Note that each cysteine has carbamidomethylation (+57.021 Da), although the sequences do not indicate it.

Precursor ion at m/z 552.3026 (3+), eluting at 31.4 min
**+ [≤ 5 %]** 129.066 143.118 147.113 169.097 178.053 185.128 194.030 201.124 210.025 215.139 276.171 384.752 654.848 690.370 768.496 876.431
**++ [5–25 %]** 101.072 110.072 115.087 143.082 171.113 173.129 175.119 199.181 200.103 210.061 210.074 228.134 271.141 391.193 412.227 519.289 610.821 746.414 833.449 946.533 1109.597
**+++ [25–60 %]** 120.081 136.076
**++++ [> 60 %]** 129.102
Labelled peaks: 175.119 = y1, 391.193 = y3, 519.289 = y4, 746.414 = y6, 833.449 = y7, 946.533 = y8, 1109.597 = y9, 654.848 = y11^2+, 690.370 = y12^2+, 276.171 = b2, 610.821 = y10-NH3^2+, 271.141 = int. AAQ, 101.072 = Q immonium, 120.081 = F immonium, 136.076 = Y immonium
Ranked matches:
1) FKAAQYLSNLKSER (0.99)
PTMs: none
Molecular formula: C74H119N21O22
Error: +1.3 ppm
Explained intensity: 44%
Cleavages seen: 9 of 13
Neutral mass: 1653.886 Da
Residues the ladder does not order: F1-K2, A4-Q5, N9-L10, S12-E13

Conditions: Origin (species): Macrostomum lignano. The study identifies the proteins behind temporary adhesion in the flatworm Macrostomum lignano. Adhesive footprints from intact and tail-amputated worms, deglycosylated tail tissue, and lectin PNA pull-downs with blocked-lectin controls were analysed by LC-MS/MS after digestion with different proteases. Recorded for this sample: strain: DV1. Enzyme: trypsin. Tandem mass spectra were obtained on Q Exactive by means of HCD fragmentation.